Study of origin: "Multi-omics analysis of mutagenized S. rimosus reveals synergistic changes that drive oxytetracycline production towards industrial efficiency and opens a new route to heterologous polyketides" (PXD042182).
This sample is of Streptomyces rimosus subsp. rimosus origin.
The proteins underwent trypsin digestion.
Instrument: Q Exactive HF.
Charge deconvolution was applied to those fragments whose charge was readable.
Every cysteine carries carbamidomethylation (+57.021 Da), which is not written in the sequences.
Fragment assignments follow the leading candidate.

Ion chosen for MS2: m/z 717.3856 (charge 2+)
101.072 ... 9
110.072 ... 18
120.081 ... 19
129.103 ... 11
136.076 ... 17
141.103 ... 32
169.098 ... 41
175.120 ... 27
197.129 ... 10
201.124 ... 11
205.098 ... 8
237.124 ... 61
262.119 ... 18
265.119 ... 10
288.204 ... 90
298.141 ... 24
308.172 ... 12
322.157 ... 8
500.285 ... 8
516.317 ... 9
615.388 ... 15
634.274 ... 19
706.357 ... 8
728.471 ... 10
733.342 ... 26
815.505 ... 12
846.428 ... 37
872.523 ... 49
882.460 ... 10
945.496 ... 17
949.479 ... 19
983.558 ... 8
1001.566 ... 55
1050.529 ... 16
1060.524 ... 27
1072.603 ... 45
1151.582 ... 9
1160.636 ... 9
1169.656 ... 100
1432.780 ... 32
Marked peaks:
  175.120 y1 +R
  288.204 y2 +I
  516.317 y4 +LD
  615.388 y5 +V
  728.471 y6 +L
  815.505 y7 +S
  872.523 y8 +G
  1001.566 y9 +E
  1072.603 y10 +A
  1169.656 y11 +P
  265.119 b2 +TY
  983.558 y9-H2O
  237.124 a2
  141.103 internal PA-CO
  169.098 internal PA
  201.124 internal SL
  298.141 internal PAE
  136.076 Y immonium
Top hit: TYPAEGSLVLDIR (0.99)
Modified residues: none
Mass error: +0.3 ppm
Share of listed intensity explained: 64%
Cleavages seen: 10 of 12
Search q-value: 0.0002
From protein: Enhanced intracellular survival protein (eis2, A0ABY3Z106)
Position in protein: 318-330
Species: Streptomyces rimosus
Precursor neutral mass: 1432.757 Da